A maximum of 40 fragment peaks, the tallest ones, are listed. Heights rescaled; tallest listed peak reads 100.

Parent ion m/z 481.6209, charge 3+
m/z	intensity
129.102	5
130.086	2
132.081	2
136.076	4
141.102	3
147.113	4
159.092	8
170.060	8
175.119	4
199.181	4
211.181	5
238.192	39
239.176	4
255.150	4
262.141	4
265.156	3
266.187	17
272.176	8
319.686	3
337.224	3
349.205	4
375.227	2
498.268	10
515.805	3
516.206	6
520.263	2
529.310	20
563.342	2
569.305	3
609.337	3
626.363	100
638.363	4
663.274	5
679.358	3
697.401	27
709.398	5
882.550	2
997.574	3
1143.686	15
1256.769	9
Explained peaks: [(147.113, "y1"), (262.141, "y2"), (375.227, "y3"), (515.805, "y9^2"), (1143.686, "y10"), (1256.769, "y11"), (129.102, "y1-H2O"), (130.086, "y1-NH3"), (563.342, "y10-H2O^2"), (272.176, "a2"), (159.092, "Imm-W")]
Possible identities:
1. WILSRVNKALDK (prob. 99%)
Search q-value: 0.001
Residues whose order the peaks leave open: S4-A9

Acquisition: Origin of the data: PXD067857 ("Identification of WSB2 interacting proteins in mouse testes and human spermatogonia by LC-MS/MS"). Organisms in this study: Homo sapiens and Mus musculus. Sample details: material: testis lysate; treatment: anti-WSB2 pull-down. Proteolytic enzyme: trypsin. MS/MS acquired on Orbitrap Fusion Lumos. Fragment peaks have been charge-reduced to 1+ wherever their charge could be determined.